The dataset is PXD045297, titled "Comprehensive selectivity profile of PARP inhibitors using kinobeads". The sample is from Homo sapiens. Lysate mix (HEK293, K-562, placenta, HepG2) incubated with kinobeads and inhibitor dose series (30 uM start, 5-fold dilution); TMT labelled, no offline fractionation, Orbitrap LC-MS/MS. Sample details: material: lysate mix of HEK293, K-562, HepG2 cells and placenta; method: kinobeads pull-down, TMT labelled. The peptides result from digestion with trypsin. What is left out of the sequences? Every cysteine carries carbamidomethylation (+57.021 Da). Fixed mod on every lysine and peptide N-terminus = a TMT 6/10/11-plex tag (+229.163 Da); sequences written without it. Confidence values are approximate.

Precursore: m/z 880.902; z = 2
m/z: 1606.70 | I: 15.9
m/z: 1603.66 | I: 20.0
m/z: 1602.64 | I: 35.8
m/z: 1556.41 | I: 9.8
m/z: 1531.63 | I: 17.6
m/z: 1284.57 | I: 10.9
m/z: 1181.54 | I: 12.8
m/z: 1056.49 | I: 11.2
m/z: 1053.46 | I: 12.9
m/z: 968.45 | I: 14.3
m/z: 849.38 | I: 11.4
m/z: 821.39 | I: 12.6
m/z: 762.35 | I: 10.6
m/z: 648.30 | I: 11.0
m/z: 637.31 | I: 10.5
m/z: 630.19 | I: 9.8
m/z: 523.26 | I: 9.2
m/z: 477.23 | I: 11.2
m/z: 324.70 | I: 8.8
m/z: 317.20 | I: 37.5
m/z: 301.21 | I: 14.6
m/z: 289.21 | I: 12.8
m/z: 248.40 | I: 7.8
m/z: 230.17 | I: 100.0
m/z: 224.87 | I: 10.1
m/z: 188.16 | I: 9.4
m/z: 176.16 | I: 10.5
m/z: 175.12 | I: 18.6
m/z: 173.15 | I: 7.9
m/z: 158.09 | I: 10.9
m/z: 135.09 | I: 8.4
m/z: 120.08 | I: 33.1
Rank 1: SCGGGGGSFGAGGGFGSR - high, 99%
Modified residues: only the fixed ones
Theoretical neutral mass: 1759.7899 Da
Explained intensity: 60%
Backbone bonds with an ion: 11 of 17
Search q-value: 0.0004
Species: Homo sapiens
Observed mass: 1759.789 Da
Cleavage: one end was not made by the enzyme
Labelled peaks: 230.17 [tag ion]; 317.20 [b1]; 120.08 [imm F]; 175.12 [y1]; 1053.46 [b10]; 1181.54 [b12]; 289.21 [a1]; 849.38 [b8]; 477.23 [b2]; 1056.49 [y12]; 648.30 [b5]; 158.09 [y1-NH3]; 1284.57 [y16]; 762.35 [b7]; 637.31 [y7]; 523.26 [y5]